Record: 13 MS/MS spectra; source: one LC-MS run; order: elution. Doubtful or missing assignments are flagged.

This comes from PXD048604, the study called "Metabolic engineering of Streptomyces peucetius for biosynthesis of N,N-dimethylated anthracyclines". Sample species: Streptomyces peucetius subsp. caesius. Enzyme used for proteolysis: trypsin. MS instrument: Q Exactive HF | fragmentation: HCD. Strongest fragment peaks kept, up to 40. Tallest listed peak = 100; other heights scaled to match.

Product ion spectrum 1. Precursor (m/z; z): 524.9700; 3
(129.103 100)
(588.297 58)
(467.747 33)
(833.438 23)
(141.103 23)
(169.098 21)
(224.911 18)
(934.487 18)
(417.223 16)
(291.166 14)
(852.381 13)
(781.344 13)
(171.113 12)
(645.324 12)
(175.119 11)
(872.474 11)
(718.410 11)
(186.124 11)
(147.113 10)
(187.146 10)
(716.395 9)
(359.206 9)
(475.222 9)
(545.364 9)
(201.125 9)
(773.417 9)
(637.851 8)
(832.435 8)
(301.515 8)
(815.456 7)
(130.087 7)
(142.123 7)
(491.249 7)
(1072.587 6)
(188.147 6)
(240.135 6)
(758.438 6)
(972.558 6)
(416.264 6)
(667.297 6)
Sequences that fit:
- (cam)-KAVTTTVVKPAEGSK: weak, 55%
- K(cam)AVTTTVVKPAEGSK: very weak, 20%
Positional isomers that this scan does not fully resolve.
Observed mass: 1571.888 Da
Peaks accounted for, taking the likeliest candidate:
(129.103 100) y1-H2O
(588.297 58) y6
(467.747 33) ?
(833.438 23) ?
(141.103 23) ?
(169.098 21) ?
(224.911 18) ?
(934.487 18) ?
(417.223 16) ?
(291.166 14) y3
(852.381 13) ?
(781.344 13) ?
(171.113 12) ?
(645.324 12) ?
(175.119 11) ?
(872.474 11) ?
(718.410 11) ?
(186.124 11) b1
(147.113 10) y1
(187.146 10) ?
(716.395 9) y7
(359.206 9) ?
(475.222 9) ?
(545.364 9) ?
(201.125 9) ?
(773.417 9) ?
(637.851 8) ?
(832.435 8) ?
(301.515 8) ?
(815.456 7) y8
(130.087 7) y1-NH3
(142.123 7) ?
(491.249 7) y5
(1072.587 6) ?
(188.147 6) ?
(240.135 6) b2-NH3
(758.438 6) b7
(972.558 6) ?
(416.264 6) ?
(667.297 6) ?

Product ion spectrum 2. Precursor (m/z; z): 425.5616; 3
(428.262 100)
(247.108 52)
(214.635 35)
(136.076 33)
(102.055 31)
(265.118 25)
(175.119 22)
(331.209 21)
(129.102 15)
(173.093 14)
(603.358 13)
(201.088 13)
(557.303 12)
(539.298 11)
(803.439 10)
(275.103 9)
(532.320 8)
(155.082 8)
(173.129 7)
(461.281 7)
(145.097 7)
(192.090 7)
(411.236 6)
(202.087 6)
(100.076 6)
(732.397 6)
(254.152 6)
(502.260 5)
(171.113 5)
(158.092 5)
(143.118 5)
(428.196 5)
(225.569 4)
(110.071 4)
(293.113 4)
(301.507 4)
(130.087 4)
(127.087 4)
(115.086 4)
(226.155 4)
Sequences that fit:
- ATVAEAEAATK(cam)R: moderate, 75%
Observed mass: 1273.663 Da
Peaks accounted for:
(428.262 100) ?
(247.108 52) ?
(214.635 35) ?
(136.076 33) ?
(102.055 31) imm(E)
(265.118 25) ?
(175.119 22) y1
(331.209 21) ?
(129.102 15) ?
(173.093 14) b2
(603.358 13) y5
(201.088 13) ?
(557.303 12) ?
(539.298 11) ?
(803.439 10) y7
(275.103 9) ?
(532.320 8) y4
(155.082 8) b2-H2O
(173.129 7) ?
(461.281 7) y3
(145.097 7) a2
(192.090 7) ?
(411.236 6) ?
(202.087 6) ?
(100.076 6) ?
(732.397 6) y6
(254.152 6) b3-H2O
(502.260 5) y9++
(171.113 5) ?
(158.092 5) y1-NH3
(143.118 5) ?
(428.196 5) ?
(225.569 4) ?
(110.071 4) ?
(293.113 4) ?
(301.507 4) ?
(130.087 4) ?
(127.087 4) ?
(115.086 4) ?
(226.155 4) ?

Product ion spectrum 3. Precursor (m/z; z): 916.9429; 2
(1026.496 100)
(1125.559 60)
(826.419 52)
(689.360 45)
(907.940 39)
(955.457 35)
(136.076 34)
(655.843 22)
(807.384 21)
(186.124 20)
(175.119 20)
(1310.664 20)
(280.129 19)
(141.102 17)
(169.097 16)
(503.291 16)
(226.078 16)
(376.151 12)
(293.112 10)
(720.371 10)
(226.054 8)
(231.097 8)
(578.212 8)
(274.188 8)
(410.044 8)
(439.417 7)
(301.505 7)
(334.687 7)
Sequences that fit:
- ETYEK(cam)VAEHGEQTVR: moderate, 75%
Observed mass: 1831.871 Da
Peaks accounted for:
(1026.496 100) y9
(1125.559 60) y10
(826.419 52) y7
(689.360 45) y6
(907.940 39) prec-H2O++
(955.457 35) y8
(136.076 34) imm(Y)
(655.843 22) y11++
(807.384 21) b6
(186.124 20) ?
(175.119 20) y1
(1310.664 20) y11
(280.129 19) ?
(141.102 17) ?
(169.097 16) ?
(503.291 16) y4
(226.078 16) ?
(376.151 12) b3-H2O
(293.112 10) YE internal
(720.371 10) y12++
(226.054 8) ?
(231.097 8) b2
(578.212 8) ?
(274.188 8) y2
(410.044 8) ?
(439.417 7) ?
(301.505 7) ?
(334.687 7) ?

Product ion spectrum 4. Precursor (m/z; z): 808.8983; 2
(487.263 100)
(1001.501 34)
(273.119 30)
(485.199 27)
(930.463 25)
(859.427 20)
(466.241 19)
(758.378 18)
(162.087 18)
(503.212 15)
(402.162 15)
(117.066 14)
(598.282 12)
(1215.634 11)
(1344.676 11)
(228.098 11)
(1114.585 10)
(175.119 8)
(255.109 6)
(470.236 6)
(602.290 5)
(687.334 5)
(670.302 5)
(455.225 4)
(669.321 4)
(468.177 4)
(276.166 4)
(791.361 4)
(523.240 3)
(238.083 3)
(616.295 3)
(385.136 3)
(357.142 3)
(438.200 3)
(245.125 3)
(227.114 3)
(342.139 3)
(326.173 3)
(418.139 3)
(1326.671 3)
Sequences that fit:
- (cam)-SQETLAATGVDPNTR: moderate, 65%
Observed mass: 1615.782 Da
Peaks accounted for:
(487.263 100) y4
(1001.501 34) y10
(273.119 30) b2
(485.199 27) b4-H2O
(930.463 25) y9
(859.427 20) ?
(466.241 19) ?
(758.378 18) ?
(162.087 18) ?
(503.212 15) b4
(402.162 15) b3
(117.066 14) a1
(598.282 12) b5-H2O
(1215.634 11) y12
(1344.676 11) y13
(228.098 11) ?
(1114.585 10) y11
(175.119 8) y1
(255.109 6) b2-H2O
(470.236 6) y4-NH3
(602.290 5) y5
(687.334 5) b6
(670.302 5) b6-NH3
(455.225 4) ?
(669.321 4) b6-H2O
(468.177 4) ?
(276.166 4) y2
(791.361 4) ?
(523.240 3) ?
(238.083 3) ?
(616.295 3) b5
(385.136 3) b3-NH3
(357.142 3) ?
(438.200 3) ?
(245.125 3) a2
(227.114 3) ?
(342.139 3) ?
(326.173 3) ?
(418.139 3) ?
(1326.671 3) y13-H2O

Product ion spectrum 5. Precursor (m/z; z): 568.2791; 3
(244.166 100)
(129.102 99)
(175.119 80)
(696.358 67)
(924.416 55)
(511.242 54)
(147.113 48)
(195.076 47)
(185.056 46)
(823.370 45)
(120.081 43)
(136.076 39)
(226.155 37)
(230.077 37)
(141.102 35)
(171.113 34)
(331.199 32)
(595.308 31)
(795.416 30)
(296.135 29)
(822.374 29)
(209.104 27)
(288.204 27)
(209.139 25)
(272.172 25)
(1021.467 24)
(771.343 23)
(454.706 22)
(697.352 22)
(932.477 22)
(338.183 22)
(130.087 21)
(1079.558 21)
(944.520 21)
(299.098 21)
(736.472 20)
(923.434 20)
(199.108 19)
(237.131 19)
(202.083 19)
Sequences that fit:
- NN(deam)SAHVFHVTYTSPK: weak, 55%
- N(deam)NSAHVFHVTYTSPK: weak, 40%
Positional isomers that this scan does not fully resolve.
Observed mass: 1701.815 Da
Peaks accounted for, taking the likeliest candidate:
(244.166 100) y2
(129.102 99) y1-H2O
(175.119 80) ?
(696.358 67) y6
(924.416 55) ?
(511.242 54) ?
(147.113 48) y1
(195.076 47) ?
(185.056 46) ?
(823.370 45) ?
(120.081 43) imm(F)
(136.076 39) imm(Y)
(226.155 37) y2-H2O
(230.077 37) b2
(141.102 35) ?
(171.113 34) ?
(331.199 32) y3
(595.308 31) y5
(795.416 30) y7
(296.135 29) SAH internal
(822.374 29) ?
(209.104 27) AH internal
(288.204 27) ?
(209.139 25) ?
(272.172 25) ?
(1021.467 24) ?
(771.343 23) b7
(454.706 22) b8++
(697.352 22) ?
(932.477 22) y8
(338.183 22) HVT internal
(130.087 21) y1-NH3
(1079.558 21) y9
(944.520 21) ?
(299.098 21) b3-H2O
(736.472 20) ?
(923.434 20) ?
(199.108 19) ?
(237.131 19) ?
(202.083 19) a2

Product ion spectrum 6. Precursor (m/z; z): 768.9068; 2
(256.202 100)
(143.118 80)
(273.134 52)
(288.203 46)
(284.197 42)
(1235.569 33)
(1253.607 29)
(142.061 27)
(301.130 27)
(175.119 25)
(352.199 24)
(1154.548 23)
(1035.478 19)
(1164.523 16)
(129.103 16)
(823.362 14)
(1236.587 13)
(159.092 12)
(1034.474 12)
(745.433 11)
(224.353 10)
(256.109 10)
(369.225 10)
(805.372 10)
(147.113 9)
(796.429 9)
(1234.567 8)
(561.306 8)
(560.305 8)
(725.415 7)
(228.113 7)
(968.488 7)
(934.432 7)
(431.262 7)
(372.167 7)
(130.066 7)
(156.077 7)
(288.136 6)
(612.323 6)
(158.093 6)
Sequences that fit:
- (cam)-LLVGEGDHVEVGQK: moderate, 65%
Observed mass: 1535.799 Da
Peaks accounted for:
(256.202 100) a2
(143.118 80) a1
(273.134 52) ?
(288.203 46) ?
(284.197 42) b2
(1235.569 33) ?
(1253.607 29) y12
(142.061 27) ?
(301.130 27) ?
(175.119 25) ?
(352.199 24) ?
(1154.548 23) y11
(1035.478 19) ?
(1164.523 16) ?
(129.103 16) y1-H2O
(823.362 14) ?
(1236.587 13) y12-NH3
(159.092 12) ?
(1034.474 12) ?
(745.433 11) ?
(224.353 10) ?
(256.109 10) ?
(369.225 10) ?
(805.372 10) ?
(147.113 9) y1
(796.429 9) y7
(1234.567 8) ?
(561.306 8) ?
(560.305 8) y5
(725.415 7) ?
(228.113 7) ?
(968.488 7) y9
(934.432 7) ?
(431.262 7) y4
(372.167 7) ?
(130.066 7) ?
(156.077 7) ?
(288.136 6) ?
(612.323 6) ?
(158.093 6) ?

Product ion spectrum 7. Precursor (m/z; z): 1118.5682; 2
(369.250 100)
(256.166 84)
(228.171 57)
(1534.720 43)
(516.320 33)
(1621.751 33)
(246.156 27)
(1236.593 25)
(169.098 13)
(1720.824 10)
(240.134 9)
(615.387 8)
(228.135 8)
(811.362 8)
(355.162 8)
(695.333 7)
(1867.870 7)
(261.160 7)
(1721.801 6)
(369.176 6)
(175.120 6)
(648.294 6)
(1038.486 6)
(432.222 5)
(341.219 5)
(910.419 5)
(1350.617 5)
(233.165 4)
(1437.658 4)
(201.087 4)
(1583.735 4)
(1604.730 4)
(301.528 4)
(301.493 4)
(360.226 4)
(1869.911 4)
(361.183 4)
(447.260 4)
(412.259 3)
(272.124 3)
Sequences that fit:
- (cam)-VVLFVSPSNPTGAVYSEADAR: moderate, 75%
Observed mass: 2235.122 Da
Peaks accounted for:
(369.250 100) b3
(256.166 84) b2
(228.171 57) a2
(1534.720 43) y15
(516.320 33) b4
(1621.751 33) y16
(246.156 27) y2
(1236.593 25) y12
(169.098 13) ?
(1720.824 10) y17
(240.134 9) ?
(615.387 8) b5
(228.135 8) GAV internal
(811.362 8) y7
(355.162 8) ?
(695.333 7) ?
(1867.870 7) y18
(261.160 7) LF internal
(1721.801 6) ?
(369.176 6) ?
(175.120 6) y1
(648.294 6) y6
(1038.486 6) y10
(432.222 5) y4
(341.219 5) ?
(910.419 5) y8
(1350.617 5) y13
(233.165 4) LF-CO internal
(1437.658 4) y14
(201.087 4) EA internal
(1583.735 4) ?
(1604.730 4) y16-NH3
(301.528 4) ?
(301.493 4) ?
(360.226 4) VLF internal
(1869.911 4) ?
(361.183 4) y3
(447.260 4) LFVS internal
(412.259 3) ?
(272.124 3) SPS internal

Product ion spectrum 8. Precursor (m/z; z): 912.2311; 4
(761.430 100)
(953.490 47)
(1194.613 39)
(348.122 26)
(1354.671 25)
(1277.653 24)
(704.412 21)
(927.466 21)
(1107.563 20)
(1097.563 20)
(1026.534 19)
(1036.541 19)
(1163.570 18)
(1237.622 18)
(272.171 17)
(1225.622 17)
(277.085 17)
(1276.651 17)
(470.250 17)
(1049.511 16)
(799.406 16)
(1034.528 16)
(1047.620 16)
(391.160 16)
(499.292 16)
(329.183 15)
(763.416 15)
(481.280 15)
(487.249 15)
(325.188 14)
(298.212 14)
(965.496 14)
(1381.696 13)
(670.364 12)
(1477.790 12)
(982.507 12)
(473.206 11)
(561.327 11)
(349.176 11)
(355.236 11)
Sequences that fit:
- VGSLAAVTSPPYDVVVRPDGLHHLESADPYNIVR picked at isotope +2: weak, 60%
Observed mass: 3644.895 Da (M+2 peak)
Peaks accounted for:
(761.430 100) y6
(953.490 47) y25+++
(1194.613 39) ?
(348.122 26) ?
(1354.671 25) ?
(1277.653 24) y11 isotope
(704.412 21) ?
(927.466 21) ?
(1107.563 20) ?
(1097.563 20) ?
(1026.534 19) ?
(1036.541 19) ?
(1163.570 18) y10
(1237.622 18) ?
(272.171 17) ?
(1225.622 17) ?
(277.085 17) ?
(1276.651 17) y11
(470.250 17) ?
(1049.511 16) ?
(799.406 16) ?
(1034.528 16) y9
(1047.620 16) ?
(391.160 16) ?
(499.292 16) b6
(329.183 15) GSLA internal
(763.416 15) ?
(481.280 15) b6-H2O
(487.249 15) ?
(325.188 14) ?
(298.212 14) VVV internal
(965.496 14) ?
(1381.696 13) ?
(670.364 12) ?
(1477.790 12) ?
(982.507 12) y26+++
(473.206 11) PPYD internal
(561.327 11) ?
(349.176 11) ?
(355.236 11) LAAV internal

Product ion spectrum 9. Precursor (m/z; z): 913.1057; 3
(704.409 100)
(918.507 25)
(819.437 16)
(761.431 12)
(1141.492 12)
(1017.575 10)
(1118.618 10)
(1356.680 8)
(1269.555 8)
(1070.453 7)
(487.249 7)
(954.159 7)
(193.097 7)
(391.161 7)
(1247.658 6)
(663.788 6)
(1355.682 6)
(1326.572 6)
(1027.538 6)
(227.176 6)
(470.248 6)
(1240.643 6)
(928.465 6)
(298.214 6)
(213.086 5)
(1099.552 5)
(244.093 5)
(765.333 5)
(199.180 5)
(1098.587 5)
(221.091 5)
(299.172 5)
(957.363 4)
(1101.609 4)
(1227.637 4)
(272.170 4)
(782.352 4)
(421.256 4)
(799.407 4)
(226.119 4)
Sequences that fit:
- C(cam)GTGLSDHELAQGYETVVDPSVFVR picked at isotope +1: very strong, 99%
Protein: Isoleucine--tRNA ligase (ileS, A0ABY6I3Z1)
Protein positions: 189-213
Observed mass: 2736.295 Da (M+1 peak)
Peaks accounted for:
(704.409 100) y6
(918.507 25) y8
(819.437 16) y7
(761.431 12) ?
(1141.492 12) b11
(1017.575 10) y9
(1118.618 10) y10
(1356.680 8) ?
(1269.555 8) b12
(1070.453 7) b10
(487.249 7) ?
(954.159 7) ?
(193.097 7) GY-CO internal
(391.161 7) ?
(1247.658 6) y11
(663.788 6) b13++
(1355.682 6) ?
(1326.572 6) b13
(1027.538 6) ?
(227.176 6) ?
(470.248 6) ?
(1240.643 6) ?
(928.465 6) ?
(298.214 6) ?
(213.086 5) DP internal
(1099.552 5) ?
(244.093 5) ?
(765.333 5) ?
(199.180 5) ?
(1098.587 5) ?
(221.091 5) GY internal
(299.172 5) ?
(957.363 4) b9
(1101.609 4) ?
(1227.637 4) ?
(272.170 4) ?
(782.352 4) ?
(421.256 4) y3
(799.407 4) ?
(226.119 4) ?

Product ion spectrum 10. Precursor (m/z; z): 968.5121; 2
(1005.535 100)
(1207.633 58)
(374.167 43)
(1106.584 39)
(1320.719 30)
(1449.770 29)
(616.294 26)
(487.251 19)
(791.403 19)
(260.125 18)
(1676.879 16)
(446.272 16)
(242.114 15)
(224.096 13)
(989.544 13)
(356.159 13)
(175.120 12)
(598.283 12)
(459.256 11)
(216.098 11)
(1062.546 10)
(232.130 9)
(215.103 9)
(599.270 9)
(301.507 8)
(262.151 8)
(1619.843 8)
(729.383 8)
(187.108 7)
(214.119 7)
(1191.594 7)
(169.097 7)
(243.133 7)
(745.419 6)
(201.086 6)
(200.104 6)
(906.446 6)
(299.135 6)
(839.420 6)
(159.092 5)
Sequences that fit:
- (cam)-TTGGLELTTPYGLEAISR: very weak, 30%
Observed mass: 1935.010 Da
Peaks accounted for:
(1005.535 100) y9
(1207.633 58) y11
(374.167 43) b4
(1106.584 39) y10
(1320.719 30) y12
(1449.770 29) y13
(616.294 26) b6
(487.251 19) b5
(791.403 19) ?
(260.125 18) b2
(1676.879 16) y16
(446.272 16) y4
(242.114 15) b2-H2O
(224.096 13) ?
(989.544 13) ?
(356.159 13) b4-H2O
(175.120 12) y1
(598.283 12) b6-H2O
(459.256 11) a5
(216.098 11) TGG internal
(1062.546 10) ?
(232.130 9) a2
(215.103 9) ?
(599.270 9) ?
(301.507 8) ?
(262.151 8) y2
(1619.843 8) ?
(729.383 8) b7
(187.108 7) ?
(214.119 7) ?
(1191.594 7) b11
(169.097 7) ?
(243.133 7) LE internal
(745.419 6) y7
(201.086 6) EA internal
(200.104 6) ?
(906.446 6) ?
(299.135 6) b3-H2O
(839.420 6) ?
(159.092 5) ?

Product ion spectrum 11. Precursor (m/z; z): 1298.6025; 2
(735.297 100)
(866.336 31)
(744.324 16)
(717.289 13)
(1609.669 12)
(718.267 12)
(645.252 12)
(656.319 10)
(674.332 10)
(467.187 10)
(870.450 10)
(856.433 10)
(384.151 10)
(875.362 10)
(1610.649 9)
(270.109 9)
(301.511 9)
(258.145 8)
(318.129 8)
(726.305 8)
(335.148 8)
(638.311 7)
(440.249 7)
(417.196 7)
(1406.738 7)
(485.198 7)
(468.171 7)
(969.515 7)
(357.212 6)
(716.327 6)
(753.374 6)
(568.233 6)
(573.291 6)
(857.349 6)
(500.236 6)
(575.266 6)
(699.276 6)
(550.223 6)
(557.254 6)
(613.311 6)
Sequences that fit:
- TTDVTGVVTLPEGTEMVMPGDNTTM: strong, 90%
Precursor mass error: +5.8 ppm
Protein: Elongation factor Tu (tuf, A0ABY6ICY7)
Protein positions: 338-362
Observed mass: 2595.190 Da
Peaks accounted for:
(735.297 100) y7
(866.336 31) y8
(744.324 16) ?
(717.289 13) y7-H2O
(1609.669 12) ?
(718.267 12) y7-NH3
(645.252 12) PEGTEM internal
(656.319 10) b7-H2O
(674.332 10) b7
(467.187 10) ?
(870.450 10) ?
(856.433 10) b9-H2O
(384.151 10) PGDN internal
(875.362 10) ?
(1610.649 9) ?
(270.109 9) PGD internal
(301.511 9) ?
(258.145 8) VTG internal
(318.129 8) b3
(726.305 8) ?
(335.148 8) ?
(638.311 7) ?
(440.249 7) ?
(417.196 7) b4
(1406.738 7) ?
(485.198 7) PGDNT internal
(468.171 7) ?
(969.515 7) b10-H2O
(357.212 6) VTGV internal
(716.327 6) ?
(753.374 6) ?
(568.233 6) ?
(573.291 6) ?
(857.349 6) ?
(500.236 6) b5-H2O
(575.266 6) b6
(699.276 6) ?
(550.223 6) ?
(557.254 6) b6-H2O
(613.311 6) ?

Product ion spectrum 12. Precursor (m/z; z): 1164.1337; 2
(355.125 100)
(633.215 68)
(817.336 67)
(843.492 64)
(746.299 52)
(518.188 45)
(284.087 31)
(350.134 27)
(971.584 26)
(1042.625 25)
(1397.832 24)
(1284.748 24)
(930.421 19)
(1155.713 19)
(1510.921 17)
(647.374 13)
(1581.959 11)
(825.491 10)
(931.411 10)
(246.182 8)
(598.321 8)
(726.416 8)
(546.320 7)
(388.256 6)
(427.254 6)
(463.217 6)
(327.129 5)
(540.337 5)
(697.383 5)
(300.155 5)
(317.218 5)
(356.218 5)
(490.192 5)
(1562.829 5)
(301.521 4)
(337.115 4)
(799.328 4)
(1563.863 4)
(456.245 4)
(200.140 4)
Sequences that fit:
- GN(-nh3)EAYDLALLELAKPVTGTAAVK: moderate, 70%
Observed mass: 2326.253 Da
Peaks accounted for:
(355.125 100) b4
(633.215 68) b6
(817.336 67) b8
(843.492 64) y9
(746.299 52) b7
(518.188 45) b5
(284.087 31) b3
(350.134 27) AYD internal
(971.584 26) y10
(1042.625 25) y11
(1397.832 24) y14
(1284.748 24) y13
(930.421 19) b9
(1155.713 19) y12
(1510.921 17) y15
(647.374 13) y7
(1581.959 11) y16
(825.491 10) y9-H2O
(931.411 10) ?
(246.182 8) y2
(598.321 8) ?
(726.416 8) ?
(546.320 7) y6
(388.256 6) y4
(427.254 6) ALLE internal
(463.217 6) AYDL internal
(327.129 5) a4
(540.337 5) ?
(697.383 5) ?
(300.155 5) DLA internal
(317.218 5) y3
(356.218 5) LLE internal
(490.192 5) a5
(1562.829 5) ?
(301.521 4) ?
(337.115 4) b4-H2O
(799.328 4) b8-H2O
(1563.863 4) ?
(456.245 4) PVTGT internal
(200.140 4) AK internal

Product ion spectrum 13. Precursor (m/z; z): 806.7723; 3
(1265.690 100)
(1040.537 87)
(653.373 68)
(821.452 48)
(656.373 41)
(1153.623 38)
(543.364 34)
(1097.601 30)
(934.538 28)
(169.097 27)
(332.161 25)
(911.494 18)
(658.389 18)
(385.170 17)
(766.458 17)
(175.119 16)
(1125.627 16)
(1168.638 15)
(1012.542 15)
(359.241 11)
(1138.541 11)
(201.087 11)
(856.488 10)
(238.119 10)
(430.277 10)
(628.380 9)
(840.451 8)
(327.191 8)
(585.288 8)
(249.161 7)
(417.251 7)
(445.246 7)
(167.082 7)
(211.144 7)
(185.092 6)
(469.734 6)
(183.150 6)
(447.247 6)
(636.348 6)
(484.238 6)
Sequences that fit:
- PSALDTPQGAAELAESLLPPLGNR picked at isotope +1: strong, 90%
Protein: HDIG domain-containing protein (OGH68_10555, A0ABY6I4G6)
Protein positions: 2-25
Observed mass: 2417.295 Da (M+1 peak)
Peaks accounted for:
(1265.690 100) ?
(1040.537 87) ?
(653.373 68) y6
(821.452 48) ?
(656.373 41) ?
(1153.623 38) ?
(543.364 34) ?
(1097.601 30) ?
(934.538 28) ?
(169.097 27) ?
(332.161 25) ?
(911.494 18) ?
(658.389 18) ?
(385.170 17) ?
(766.458 17) y7
(175.119 16) y1
(1125.627 16) ?
(1168.638 15) ?
(1012.542 15) ?
(359.241 11) ?
(1138.541 11) b12
(201.087 11) ?
(856.488 10) ?
(238.119 10) b3-H2O
(430.277 10) ?
(628.380 9) ?
(840.451 8) ?
(327.191 8) y6++
(585.288 8) b6
(249.161 7) ?
(417.251 7) ?
(445.246 7) ?
(167.082 7) b2-H2O
(211.144 7) ?
(185.092 6) b2
(469.734 6) ?
(183.150 6) ?
(447.247 6) ?
(636.348 6) y6-NH3
(484.238 6) b5